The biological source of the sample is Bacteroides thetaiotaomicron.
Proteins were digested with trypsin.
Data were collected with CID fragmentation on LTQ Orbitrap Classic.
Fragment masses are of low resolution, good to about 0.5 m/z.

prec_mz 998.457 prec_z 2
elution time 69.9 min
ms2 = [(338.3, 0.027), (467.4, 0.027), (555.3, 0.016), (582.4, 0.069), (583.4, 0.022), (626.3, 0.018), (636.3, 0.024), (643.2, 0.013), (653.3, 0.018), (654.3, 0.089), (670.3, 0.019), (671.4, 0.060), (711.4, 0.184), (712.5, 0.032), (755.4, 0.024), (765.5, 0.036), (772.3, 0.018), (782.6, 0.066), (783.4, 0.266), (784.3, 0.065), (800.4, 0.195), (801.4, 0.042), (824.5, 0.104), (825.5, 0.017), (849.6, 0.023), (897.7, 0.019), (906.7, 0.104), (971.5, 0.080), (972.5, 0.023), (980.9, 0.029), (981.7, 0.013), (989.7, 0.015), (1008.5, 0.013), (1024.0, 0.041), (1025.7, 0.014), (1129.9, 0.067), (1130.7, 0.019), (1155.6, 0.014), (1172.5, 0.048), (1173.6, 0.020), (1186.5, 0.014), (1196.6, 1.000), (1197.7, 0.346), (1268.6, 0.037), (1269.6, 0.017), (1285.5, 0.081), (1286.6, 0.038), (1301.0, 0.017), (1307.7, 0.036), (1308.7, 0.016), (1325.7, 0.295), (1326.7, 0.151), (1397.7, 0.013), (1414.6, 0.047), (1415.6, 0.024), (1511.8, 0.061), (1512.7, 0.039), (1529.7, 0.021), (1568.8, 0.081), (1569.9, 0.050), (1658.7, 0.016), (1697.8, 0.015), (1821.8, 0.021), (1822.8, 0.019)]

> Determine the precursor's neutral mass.
From (m/z − 1.00728) × 2 we get 1994.899 Da.

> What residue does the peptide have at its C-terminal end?
R, that is, arginine.

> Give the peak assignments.
mz,ion
338.3,y2+
582.4,y4+
711.4,y5+
824.5,y6+
971.5,y7+
1196.6,y9+
1325.7,y10+
1568.8,y12+
849.6,y13++
906.7,y14++
671.4,b6+
800.4,b7+
1172.5,b10+
1285.5,b11+
1529.7,b13+
1821.8,b15+
1307.7,y10-H2O+
653.3,b6-H2O+
654.3,b6-NH3+
782.6,b7-H2O+
783.4,b7-NH3+
1008.5,b9-NH3+
1155.6,b10-NH3+
1268.6,b11-NH3+
1397.7,b12-NH3+
583.4,y4+ isotope
712.5,y5+ isotope
784.3,b7-NH3+ isotope
801.4,b7+ isotope
825.5,y6+ isotope
972.5,y7+ isotope
1173.6,b10+ isotope
1197.7,y9+ isotope
1269.6,b11-NH3+ isotope
1286.6,b11+ isotope
1326.7,y10+ isotope
1569.9,y12+ isotope
1822.8,b15+ isotope

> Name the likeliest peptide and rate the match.
ALNEGWEPQFIEDEYR (prob. 99%)

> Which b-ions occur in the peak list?
b6, b7, b10, b11, b13 and b15.